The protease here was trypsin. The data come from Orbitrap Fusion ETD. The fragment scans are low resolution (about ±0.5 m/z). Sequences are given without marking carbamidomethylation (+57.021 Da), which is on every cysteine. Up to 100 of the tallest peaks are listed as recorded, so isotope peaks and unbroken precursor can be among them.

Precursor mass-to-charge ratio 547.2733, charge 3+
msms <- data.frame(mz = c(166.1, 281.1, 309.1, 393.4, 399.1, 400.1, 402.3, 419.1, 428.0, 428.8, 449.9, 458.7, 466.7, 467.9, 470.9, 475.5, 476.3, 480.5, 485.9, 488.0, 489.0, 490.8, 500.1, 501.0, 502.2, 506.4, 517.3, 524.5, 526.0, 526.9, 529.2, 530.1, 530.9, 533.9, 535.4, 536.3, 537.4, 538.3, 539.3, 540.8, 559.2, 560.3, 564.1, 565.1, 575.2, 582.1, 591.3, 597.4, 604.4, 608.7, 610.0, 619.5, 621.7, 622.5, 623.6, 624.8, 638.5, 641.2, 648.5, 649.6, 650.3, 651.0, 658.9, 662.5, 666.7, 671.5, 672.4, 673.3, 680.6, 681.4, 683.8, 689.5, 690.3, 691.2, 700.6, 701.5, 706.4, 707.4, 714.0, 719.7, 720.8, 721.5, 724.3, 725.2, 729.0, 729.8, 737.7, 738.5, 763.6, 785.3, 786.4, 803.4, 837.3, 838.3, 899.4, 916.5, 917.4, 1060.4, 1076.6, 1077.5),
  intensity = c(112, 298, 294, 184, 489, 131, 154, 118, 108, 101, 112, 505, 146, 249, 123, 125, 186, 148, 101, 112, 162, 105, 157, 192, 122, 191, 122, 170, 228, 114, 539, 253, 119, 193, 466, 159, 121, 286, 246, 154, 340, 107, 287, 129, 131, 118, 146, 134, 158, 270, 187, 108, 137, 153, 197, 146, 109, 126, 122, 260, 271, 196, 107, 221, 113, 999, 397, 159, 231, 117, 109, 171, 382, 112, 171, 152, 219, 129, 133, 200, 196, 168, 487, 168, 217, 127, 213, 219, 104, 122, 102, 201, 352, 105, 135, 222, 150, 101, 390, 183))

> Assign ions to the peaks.
b12-H2O++ = 671.5 | b8++ = 458.7 | y6 = 724.3 | b9 = 1076.6 | b6 = 690.3 | y7 = 837.3 | y2 = 281.1 | y5 = 564.1 | b12++ = 680.6 | b8 = 916.5 | b7 = 803.4 | b9 M+1 = 1077.5 | y6 M+1 = 725.2 | b7++ = 402.3 | b8 M+1 = 917.4 | y5 M+1 = 565.1 | b6 M+1 = 691.2 | y1 = 166.1 | y7 M+1 = 838.3

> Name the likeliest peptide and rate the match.
EVIFNSLLCPSVDF
Confidence: 0.99

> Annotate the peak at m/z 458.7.
What appears at m/z 458.7 is b8++, namely the first 8 residues (EVIFNSLL), charge 2+.